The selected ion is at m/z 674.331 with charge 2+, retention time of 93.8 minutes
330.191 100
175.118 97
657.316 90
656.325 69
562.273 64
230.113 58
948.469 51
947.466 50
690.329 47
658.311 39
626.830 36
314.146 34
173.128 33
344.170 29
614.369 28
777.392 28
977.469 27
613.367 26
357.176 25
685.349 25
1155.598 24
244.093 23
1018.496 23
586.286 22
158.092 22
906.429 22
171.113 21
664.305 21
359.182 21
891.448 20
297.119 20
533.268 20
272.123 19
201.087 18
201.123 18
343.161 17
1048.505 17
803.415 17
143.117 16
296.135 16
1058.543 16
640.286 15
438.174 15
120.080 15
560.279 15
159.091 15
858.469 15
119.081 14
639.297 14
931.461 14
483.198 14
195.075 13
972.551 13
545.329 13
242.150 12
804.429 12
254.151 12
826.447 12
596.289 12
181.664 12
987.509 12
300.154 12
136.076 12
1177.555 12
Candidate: VAEAAELMSEAAR
Conf.: 99%
Modified residues: none; Intensity explained: 19%; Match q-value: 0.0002
Explained peaks:
ion	m/z
y1	175.118
y7	777.392
y9	977.469
y1-NH3	158.092
y8	906.429
b2	171.113
y6	664.305
y5	533.268
y10	1048.505
a2	143.117
b3	300.154
y11	1177.555

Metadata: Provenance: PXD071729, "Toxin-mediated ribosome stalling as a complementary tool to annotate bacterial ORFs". Sampled organism(s): Mycobacterium tuberculosis H37Rv. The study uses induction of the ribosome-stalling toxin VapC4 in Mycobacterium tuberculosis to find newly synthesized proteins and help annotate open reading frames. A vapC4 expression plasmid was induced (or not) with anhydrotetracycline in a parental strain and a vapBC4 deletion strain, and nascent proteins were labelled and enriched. Proteins were digested with trypsin. Instrument for these spectra: Orbitrap Eclipse.